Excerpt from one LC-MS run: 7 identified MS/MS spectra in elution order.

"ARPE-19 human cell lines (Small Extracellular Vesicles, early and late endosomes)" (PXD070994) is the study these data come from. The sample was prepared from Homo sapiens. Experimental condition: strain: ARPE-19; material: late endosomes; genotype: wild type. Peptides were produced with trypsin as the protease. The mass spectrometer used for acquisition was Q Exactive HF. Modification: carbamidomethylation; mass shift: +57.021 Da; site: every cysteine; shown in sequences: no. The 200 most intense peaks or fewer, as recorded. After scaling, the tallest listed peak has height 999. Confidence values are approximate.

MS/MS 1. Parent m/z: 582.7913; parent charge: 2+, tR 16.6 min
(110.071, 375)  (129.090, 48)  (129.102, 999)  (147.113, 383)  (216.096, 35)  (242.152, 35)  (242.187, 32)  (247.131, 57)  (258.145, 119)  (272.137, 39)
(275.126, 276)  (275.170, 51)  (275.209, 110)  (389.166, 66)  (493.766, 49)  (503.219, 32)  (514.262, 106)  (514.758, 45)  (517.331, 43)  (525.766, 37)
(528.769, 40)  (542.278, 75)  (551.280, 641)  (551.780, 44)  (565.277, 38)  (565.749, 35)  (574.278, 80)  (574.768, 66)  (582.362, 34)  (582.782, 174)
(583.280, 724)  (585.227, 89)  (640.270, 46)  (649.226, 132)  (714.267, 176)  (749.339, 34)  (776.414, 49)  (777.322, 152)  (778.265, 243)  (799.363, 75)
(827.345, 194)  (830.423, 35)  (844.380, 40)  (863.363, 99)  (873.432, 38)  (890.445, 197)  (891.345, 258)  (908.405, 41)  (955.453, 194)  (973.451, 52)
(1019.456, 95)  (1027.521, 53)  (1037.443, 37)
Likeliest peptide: HHNSTAELQK
Est. probability: 99%
PTMs: none
Identified fragments: y1-H2O at 129.102, y1 at 147.113, immonium H at 110.071, b2 at 275.126, y8 at 890.445, b7 at 777.322, y2-NH3 at 258.145, y9++ at 514.262, precursor-NH3++ at 574.278, b3 at 389.166, a2 at 247.131, y9 at 1027.521, y2 at 275.170, y7 at 776.414, y8-NH3 at 873.432
Probable co-eluting peptide: DRDM[Oxidation]DELKK [z=2] - b2 at 272.137, y2 at 275.209, y4 at 517.331, b5 at 649.226, b6 at 778.265, b7 at 891.345

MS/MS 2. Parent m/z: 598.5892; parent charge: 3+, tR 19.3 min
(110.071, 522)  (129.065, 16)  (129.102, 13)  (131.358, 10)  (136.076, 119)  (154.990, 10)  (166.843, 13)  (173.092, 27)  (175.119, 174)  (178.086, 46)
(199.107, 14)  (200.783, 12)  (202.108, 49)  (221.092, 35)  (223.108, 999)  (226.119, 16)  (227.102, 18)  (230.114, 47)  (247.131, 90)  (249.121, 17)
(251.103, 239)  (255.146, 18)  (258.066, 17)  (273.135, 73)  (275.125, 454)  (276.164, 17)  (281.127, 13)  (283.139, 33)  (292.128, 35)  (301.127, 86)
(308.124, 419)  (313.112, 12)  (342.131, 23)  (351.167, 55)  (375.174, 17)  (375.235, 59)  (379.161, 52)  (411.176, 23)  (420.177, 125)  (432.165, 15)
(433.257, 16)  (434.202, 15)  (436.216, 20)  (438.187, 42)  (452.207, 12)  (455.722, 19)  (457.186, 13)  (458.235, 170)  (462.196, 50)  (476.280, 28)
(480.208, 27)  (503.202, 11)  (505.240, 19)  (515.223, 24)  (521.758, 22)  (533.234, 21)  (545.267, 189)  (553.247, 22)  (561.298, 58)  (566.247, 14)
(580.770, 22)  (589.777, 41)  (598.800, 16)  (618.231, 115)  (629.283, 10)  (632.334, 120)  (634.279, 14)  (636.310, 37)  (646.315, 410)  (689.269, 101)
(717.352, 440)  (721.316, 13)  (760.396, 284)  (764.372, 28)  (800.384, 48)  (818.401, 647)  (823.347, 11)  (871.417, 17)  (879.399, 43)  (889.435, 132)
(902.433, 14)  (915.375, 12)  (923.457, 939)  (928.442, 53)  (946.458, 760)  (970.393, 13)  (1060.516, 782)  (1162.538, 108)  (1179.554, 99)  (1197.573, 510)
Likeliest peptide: RCDADAPEDQCTVTR
Est. probability: 90%
PTMs: only the fixed ones
Identified fragments: y1 at 175.119, b5 at 618.231, b6 at 689.269, y3 at 375.235, y7 at 879.399, y5 at 636.310, y6 at 764.372, y4 at 476.280, y9++ at 553.247, y2 at 276.164, b3 at 432.165, b8 at 915.375, b4 at 503.202
Probable co-eluting peptide: SYGATATSPGER [z=2] - b2 at 251.103, b3 at 308.124, b4 at 379.161, y4 at 458.235, b5 at 480.208, y5 at 545.267, y6 at 646.315, y7 at 717.352, y8 at 818.401, y9 at 889.435, y10 at 946.458

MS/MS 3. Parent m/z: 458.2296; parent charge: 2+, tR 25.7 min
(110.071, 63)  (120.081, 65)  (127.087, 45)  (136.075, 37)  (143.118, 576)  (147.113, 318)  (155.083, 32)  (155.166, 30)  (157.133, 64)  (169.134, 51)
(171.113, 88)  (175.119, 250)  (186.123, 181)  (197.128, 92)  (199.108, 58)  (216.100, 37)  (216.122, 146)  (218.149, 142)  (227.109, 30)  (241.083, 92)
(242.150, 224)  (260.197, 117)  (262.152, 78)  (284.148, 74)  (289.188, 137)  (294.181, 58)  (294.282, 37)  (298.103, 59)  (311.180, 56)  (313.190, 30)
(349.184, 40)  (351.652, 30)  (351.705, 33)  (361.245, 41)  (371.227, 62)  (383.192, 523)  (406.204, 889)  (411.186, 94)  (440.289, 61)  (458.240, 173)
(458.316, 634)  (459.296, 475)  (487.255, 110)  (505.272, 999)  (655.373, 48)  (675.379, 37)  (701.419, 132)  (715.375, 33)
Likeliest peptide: [Gln->pyro-Glu]-QEGIVGSSR
Est. probability: 99%
PTMs: cyclisation to pyroglutamate on the N-terminus
Identified fragments: y5 at 505.272, y4 at 406.204, internal-GI-CO at 143.118, a4 at 383.192, y1 at 175.119, b4 at 411.186, b2 at 241.083, internal-GI at 171.113, y2 at 262.152, b3 at 298.103, y3 at 349.184, y7 at 675.379

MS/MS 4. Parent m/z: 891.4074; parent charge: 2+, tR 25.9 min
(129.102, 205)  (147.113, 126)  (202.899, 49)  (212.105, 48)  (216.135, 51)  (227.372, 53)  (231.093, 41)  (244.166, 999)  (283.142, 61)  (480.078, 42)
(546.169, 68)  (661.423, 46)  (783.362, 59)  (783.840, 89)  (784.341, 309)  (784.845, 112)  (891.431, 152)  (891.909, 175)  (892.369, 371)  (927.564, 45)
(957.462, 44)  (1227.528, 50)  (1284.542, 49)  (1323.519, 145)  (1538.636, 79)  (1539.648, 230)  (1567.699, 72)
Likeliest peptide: KSPGGAGGGASGDGGFYDPK
Est. probability: 90%
PTMs: none
Identified fragments: y2 at 244.166, y1-H2O at 129.102, y1 at 147.113, y18++ at 783.840, b18 at 1538.636, y7 at 783.362, b2 at 216.135, y13 at 1227.528, y14 at 1284.542

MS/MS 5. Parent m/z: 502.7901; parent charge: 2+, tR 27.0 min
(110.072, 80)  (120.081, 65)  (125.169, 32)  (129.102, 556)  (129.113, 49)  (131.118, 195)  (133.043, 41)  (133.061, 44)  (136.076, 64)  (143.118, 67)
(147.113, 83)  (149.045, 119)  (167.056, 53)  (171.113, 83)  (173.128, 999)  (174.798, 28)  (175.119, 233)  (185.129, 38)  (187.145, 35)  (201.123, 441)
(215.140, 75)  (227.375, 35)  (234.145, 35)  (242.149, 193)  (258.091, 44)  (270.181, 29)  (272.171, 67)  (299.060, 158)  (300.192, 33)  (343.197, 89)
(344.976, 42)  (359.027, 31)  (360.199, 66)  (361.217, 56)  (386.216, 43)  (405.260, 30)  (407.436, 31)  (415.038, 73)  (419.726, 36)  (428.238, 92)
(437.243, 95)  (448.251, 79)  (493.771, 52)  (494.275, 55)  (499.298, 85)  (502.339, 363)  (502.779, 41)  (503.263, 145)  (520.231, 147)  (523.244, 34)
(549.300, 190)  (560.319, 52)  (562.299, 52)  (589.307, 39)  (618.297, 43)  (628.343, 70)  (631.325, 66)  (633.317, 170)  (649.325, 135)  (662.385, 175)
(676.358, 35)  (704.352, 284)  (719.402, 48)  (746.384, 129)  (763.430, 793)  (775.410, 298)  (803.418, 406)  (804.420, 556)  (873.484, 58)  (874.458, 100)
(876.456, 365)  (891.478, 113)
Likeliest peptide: IQTLTSSVR
Est. probability: 99%
PTMs: none
Identified fragments: y7 at 763.430, y1 at 175.119, b2 at 242.149, y5 at 549.300, y6 at 662.385, y8 at 891.478, y8-NH3 at 874.458, y8-H2O++ at 437.243, b3 at 343.197, y4 at 448.251, y8-H2O at 873.484, y3 at 361.217, precursor-NH3++ at 494.275, immonium R at 129.113
Probable co-eluting peptide: TVVALCGQR [z=2] - b2 at 201.123, b3 at 300.192, y3 at 360.199, y4 at 520.231, y5 at 633.317, y6 at 704.352, y7 at 803.418

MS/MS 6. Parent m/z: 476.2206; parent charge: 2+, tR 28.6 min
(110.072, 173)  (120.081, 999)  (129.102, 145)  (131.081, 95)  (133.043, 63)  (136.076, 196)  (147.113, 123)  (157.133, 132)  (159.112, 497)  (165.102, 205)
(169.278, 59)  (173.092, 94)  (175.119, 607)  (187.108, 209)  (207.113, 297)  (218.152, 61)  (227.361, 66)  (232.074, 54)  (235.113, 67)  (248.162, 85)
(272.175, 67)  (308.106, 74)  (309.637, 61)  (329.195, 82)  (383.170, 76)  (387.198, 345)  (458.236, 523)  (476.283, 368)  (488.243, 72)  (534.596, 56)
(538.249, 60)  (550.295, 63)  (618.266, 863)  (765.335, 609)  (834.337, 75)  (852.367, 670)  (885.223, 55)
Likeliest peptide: VSFCAPDR
Est. probability: 99%
PTMs: only the fixed ones
Identified fragments: immonium F at 120.081, y5 at 618.266, y7 at 852.367, y6 at 765.335, y1 at 175.119, y4 at 458.236, a2 at 159.112, y3 at 387.198, b2 at 187.108, y6++ at 383.170, internal-FC at 308.106, immonium C(cam) at 133.043, y5++ at 309.637, internal-CA at 232.074

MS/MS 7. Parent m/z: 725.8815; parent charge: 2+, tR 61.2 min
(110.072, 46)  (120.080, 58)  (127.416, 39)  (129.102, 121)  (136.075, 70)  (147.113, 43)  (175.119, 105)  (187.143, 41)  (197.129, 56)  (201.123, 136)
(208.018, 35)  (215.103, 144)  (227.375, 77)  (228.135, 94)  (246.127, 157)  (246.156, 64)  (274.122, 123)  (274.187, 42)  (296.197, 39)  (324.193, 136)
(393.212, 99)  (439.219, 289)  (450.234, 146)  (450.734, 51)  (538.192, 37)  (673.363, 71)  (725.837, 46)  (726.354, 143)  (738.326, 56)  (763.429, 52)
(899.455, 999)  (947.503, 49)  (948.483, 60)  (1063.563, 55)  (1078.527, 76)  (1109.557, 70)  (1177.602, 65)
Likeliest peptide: [Gln->pyro-Glu]-QLVDIPEGQLEAR
Est. probability: 99%
PTMs: cyclisation to pyroglutamate on the N-terminus
Identified fragments: y8 at 899.455, b4 at 439.219, y8++ at 450.234, internal-VD at 215.103, b3 at 324.193, y1 at 175.119, y6 at 673.363, y10-H2O at 1109.557, y2 at 246.156, a2 at 197.129, y8++ M+1 at 450.734, a3 at 296.197